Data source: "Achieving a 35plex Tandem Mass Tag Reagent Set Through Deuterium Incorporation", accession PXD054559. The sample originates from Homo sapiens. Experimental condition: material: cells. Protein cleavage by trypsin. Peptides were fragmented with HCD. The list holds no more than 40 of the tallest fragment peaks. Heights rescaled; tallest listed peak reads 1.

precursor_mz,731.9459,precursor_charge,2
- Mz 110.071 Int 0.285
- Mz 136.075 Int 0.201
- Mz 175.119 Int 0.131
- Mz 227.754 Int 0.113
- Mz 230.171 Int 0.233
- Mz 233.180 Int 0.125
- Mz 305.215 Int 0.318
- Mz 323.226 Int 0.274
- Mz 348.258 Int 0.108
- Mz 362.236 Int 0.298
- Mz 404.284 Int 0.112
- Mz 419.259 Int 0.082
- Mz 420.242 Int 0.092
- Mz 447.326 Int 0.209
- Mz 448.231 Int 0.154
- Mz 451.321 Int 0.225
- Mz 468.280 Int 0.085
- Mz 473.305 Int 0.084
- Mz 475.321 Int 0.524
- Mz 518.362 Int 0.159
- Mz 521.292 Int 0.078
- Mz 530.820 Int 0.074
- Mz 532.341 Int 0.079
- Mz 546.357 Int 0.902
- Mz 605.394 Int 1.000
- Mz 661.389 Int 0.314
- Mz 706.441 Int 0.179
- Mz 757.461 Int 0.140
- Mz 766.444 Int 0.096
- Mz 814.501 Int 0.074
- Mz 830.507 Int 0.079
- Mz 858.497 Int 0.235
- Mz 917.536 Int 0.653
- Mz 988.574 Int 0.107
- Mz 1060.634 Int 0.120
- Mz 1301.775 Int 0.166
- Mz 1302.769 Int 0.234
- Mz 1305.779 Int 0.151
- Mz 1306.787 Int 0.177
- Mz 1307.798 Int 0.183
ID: [TMTpro]-GLAPNTPGK[TMTpro] (prob. 0.99)
Formula: C53[13C]14H113N13[15N]4O18 | Precursor error: -1.9 ppm | Matched intensity: 55% | Backbone bonds with an ion: 6 of 8 | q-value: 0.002 | Species: Homo sapiens | Observed mass: 1461.877 Da | Residues the ladder does not order: P4-N5, P7-G8
Assignments:
305.215	whole tag
362.236	b1
447.326	a2
451.321	y1
475.321	b2
518.362	a3
546.357	b3
605.394	y3
706.441	y4
830.507	a6
858.497	b6
917.536	y6
988.574	y7